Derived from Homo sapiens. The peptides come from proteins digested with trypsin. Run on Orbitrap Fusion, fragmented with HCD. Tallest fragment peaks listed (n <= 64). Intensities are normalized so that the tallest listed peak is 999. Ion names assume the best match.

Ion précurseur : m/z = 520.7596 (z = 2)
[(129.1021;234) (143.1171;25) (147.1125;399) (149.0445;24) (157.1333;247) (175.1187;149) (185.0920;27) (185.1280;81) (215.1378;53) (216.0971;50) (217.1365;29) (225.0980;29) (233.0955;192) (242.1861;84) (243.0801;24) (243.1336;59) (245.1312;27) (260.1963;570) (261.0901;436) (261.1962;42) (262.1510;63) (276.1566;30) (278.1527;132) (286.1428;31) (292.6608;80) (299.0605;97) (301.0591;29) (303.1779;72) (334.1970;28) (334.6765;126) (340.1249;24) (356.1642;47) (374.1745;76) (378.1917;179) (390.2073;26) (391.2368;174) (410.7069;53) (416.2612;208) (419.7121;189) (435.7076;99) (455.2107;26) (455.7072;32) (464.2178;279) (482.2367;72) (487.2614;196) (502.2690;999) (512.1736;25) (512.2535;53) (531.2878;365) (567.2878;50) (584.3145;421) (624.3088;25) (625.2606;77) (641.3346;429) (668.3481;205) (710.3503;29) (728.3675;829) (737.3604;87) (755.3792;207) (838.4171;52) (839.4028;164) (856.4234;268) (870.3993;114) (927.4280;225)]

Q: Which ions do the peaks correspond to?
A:
175.12	y1 +R
303.18	y2 +Q
416.26	y3 +L
531.29	y4 +D
668.35	y5 +H
334.68	y5^2+
755.38	y6 +S
378.19	y6^2+
870.40	y7 +D
435.71	y7^2+
927.43	y8 +G
464.22	y8^2+
286.14	b3 +LGD
625.26	b6 +SHD
455.21	y8-H2O^2+
455.71	y8-NH3^2+
143.12	a2
340.12	internal DSH

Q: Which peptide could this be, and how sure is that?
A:
1. LGDSHDLQR	99%
Likely also present: ALQSGPPQSR, 2+, precursor 520.78. Ions: b2 185.13, y2 262.15, y3 390.21, y4 487.26, y5 584.31, y6 641.33, y7 728.37, y8 856.42